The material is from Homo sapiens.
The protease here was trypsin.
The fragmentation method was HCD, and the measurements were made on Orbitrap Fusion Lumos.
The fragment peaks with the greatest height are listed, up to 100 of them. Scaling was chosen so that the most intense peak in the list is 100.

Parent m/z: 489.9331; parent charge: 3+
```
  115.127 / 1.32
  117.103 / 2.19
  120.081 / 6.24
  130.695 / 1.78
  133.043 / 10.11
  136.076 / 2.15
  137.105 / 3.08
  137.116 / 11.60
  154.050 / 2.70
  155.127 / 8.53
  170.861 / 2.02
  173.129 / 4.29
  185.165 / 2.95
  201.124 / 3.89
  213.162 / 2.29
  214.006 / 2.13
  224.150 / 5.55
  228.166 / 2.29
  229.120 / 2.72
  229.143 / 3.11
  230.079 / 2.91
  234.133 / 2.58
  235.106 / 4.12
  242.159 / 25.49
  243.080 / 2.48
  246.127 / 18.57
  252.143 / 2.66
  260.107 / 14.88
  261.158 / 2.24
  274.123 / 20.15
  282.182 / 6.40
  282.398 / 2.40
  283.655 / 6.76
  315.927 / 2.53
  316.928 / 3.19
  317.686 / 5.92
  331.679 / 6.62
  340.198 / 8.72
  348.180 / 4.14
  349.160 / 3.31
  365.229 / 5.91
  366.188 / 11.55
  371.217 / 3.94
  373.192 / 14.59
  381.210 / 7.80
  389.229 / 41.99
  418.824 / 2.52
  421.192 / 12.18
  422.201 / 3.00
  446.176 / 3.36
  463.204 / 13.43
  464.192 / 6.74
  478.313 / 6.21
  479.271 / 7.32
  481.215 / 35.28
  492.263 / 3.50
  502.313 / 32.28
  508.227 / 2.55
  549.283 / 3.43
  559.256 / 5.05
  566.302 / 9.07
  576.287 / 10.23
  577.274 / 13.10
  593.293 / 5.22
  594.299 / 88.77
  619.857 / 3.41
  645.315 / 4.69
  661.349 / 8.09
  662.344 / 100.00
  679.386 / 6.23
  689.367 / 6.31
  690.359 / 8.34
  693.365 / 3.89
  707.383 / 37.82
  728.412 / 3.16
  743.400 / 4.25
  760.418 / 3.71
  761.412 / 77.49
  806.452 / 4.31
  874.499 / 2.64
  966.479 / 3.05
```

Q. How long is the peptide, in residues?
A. A total of 12 residues.

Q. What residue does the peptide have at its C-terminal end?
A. Lysine, symbol K.

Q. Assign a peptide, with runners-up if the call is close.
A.
- DNK[+8.0142]DLIVC[+57.0215]LFSK[+8.0142] (0.99)

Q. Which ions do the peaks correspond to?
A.
155.127: y1
242.159: y2
389.229: y3
502.313: y4
662.344: y5
331.679: y5++
761.412: y6
381.210: y6++
874.499: y7
619.857: y10++
230.079: b2
366.188: b3
481.215: b4
594.299: b5
707.383: b6
806.452: b7
966.479: b8
137.116: y1-H2O
224.150: y2-H2O
371.217: y3-H2O
645.315: y5-NH3
743.400: y6-H2O
348.180: b3-H2O
349.160: b3-NH3
463.204: b4-H2O
464.192: b4-NH3
576.287: b5-H2O
577.274: b5-NH3
689.367: b6-H2O
690.359: b6-NH3
566.302: a5
679.386: a6
185.165: internal-IV-CO
201.124: internal-DL-CO
213.162: internal-IV
229.120: internal-DL
235.106: internal-FS
246.127: internal-C[+57.0215]L-CO
252.143: internal-K[+8.0142]D
260.107: internal-VC[+57.0215]
261.158: internal-LF
274.123: internal-C[+57.0215]L
365.229: internal-K[+8.0142]DL
373.192: internal-IVC[+57.0215]
421.192: internal-C[+57.0215]LF
478.313: internal-K[+8.0142]DLI
479.271: internal-NK[+8.0142]DL
508.227: internal-C[+57.0215]LFS
120.081: imm. F
133.043: imm. C(cam)

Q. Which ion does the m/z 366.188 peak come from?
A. Assignment for m/z 366.188: b3, i.e. the first 3 residues (DNK), charge 1+.

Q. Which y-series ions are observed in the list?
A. y1, y2, y3, y4, y5, y6, y7 and y10.

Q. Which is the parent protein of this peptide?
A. Unconventional myosin-Id (MYO1D, O94832), residues 923 to 934.